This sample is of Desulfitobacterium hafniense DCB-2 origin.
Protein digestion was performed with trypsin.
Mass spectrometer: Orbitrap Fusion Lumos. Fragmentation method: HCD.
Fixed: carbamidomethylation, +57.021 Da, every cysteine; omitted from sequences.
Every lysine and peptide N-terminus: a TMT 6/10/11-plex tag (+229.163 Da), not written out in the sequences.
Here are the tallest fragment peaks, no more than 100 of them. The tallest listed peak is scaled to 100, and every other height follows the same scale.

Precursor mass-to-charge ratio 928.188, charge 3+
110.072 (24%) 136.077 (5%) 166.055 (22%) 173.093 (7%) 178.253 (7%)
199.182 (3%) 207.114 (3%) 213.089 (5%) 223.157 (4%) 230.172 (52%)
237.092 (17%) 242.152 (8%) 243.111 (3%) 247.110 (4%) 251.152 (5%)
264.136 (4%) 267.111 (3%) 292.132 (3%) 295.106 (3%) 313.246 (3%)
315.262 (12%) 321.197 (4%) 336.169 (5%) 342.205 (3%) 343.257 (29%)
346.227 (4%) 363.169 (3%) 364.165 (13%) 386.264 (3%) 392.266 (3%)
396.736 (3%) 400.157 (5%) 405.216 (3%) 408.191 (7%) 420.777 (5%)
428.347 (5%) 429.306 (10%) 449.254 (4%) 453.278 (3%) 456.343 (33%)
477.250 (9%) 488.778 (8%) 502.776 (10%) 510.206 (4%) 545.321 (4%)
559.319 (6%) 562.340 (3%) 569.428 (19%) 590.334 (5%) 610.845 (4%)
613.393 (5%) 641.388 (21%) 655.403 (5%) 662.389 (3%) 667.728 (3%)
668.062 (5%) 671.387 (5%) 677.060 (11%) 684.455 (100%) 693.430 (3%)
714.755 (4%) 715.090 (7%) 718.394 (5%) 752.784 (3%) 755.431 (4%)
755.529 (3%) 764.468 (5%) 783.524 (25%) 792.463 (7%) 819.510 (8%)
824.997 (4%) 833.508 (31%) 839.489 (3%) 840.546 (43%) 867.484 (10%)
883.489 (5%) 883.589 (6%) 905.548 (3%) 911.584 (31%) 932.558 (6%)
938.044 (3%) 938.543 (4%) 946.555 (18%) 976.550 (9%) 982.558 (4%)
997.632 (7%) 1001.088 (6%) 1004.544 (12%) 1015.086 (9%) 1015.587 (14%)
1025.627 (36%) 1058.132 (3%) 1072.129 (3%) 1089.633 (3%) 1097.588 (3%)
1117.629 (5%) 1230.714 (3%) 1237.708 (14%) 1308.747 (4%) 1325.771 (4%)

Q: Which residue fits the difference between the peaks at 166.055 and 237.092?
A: With a residue mass of 71.037, alanine (A) matches the gap of 71.037.

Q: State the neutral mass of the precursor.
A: 2781.542 Da, found by subtracting 1.00728 from the m/z and multiplying the difference by 3.

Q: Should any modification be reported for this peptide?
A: Yes, list oxidation on M21.

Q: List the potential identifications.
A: {"LLLDVGANPDAKPEHLLQYAM[Oxidation]": "99%"}

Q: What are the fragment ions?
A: 166.055 y1, 237.092 y2, 400.157 y3, 343.257 b1, 456.343 b2, 569.428 b3, 684.455 b4, 783.524 b5, 840.546 b6, 911.584 b7, 1025.627 b8, 1237.708 b10, 1308.747 b11, 833.508 b12++, 946.555 b14++, 1015.086 b15++, 173.093 y2-CH4SO, 510.206 y4-H2O, 824.997 b12-NH3++, 938.044 b14-NH3++, 315.262 a1, 428.347 a2, 755.529 a5, 883.589 a7, 997.632 a8, 213.089 internal PD, 223.157 internal HL-CO, 242.152 internal LQ, 243.111 internal GAN, 251.152 internal HL, 264.136 internal QY-CO, 267.111 internal EH, 292.132 internal QY, 342.205 internal LLD, 363.169 internal QYA, 364.165 internal PEH, 405.216 internal LQY, 429.306 internal AK, 477.250 internal PEHL, 590.334 internal PEHLL, 641.388 internal PDAK, 655.403 internal AKPE, 718.394 internal PEHLLQ, 867.484 internal PDAKPE, 110.072 immonium H, 136.077 immonium Y, 230.172 tag ion, 938.543 b14-NH3++ isotope, 1015.587 b15++ isotope

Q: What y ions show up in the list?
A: y1, y2 and y3.

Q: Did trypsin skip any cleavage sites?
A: No missed sites.